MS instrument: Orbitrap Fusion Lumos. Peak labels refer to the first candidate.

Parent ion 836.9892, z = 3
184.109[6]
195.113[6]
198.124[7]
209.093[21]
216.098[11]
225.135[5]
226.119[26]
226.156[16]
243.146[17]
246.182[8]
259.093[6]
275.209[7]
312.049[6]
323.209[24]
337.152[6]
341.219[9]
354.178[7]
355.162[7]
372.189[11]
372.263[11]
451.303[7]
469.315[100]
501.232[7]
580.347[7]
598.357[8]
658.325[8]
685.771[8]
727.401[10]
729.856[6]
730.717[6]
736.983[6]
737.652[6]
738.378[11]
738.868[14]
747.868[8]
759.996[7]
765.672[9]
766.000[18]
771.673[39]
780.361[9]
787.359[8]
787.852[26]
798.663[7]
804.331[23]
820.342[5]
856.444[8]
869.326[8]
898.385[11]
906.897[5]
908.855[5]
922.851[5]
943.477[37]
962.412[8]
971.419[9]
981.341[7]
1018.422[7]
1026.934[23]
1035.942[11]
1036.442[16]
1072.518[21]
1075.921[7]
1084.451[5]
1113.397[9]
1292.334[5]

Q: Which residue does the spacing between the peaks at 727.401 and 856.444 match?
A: The separation is 129.043, consistent with glutamate (E) at residue mass 129.043.

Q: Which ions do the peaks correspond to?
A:
- y2, 275.209
- y3, 372.263
- y4, 469.315
- y5, 598.357
- y6, 727.401
- y7, 856.444
- y8, 943.477
- y9, 1072.518
- y11^2, 658.325
- y13^2, 780.361
- b2, 243.146
- b3, 372.189
- b4, 501.232
- y4-H2O, 451.303
- y5-H2O, 580.347
- b2-H2O, 225.135
- b2-NH3, 226.119
- b3-H2O, 354.178
- b3-NH3, 355.162
- b10-NH3, 1292.334
- parent-H3PO4^3, 804.331
- int. PP, 195.113
- int. PK, 226.156
- int. EE, 259.093
- int. PPK, 323.209

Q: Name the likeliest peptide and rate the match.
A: NKEES(ph)S(ph)DDEDKESEEEPPKK - confident, 99%

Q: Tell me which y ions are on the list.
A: y2, y3, y4, y5, y6, y7, y8, y9, y11 and y13.

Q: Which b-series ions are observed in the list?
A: b2, b3 and b4.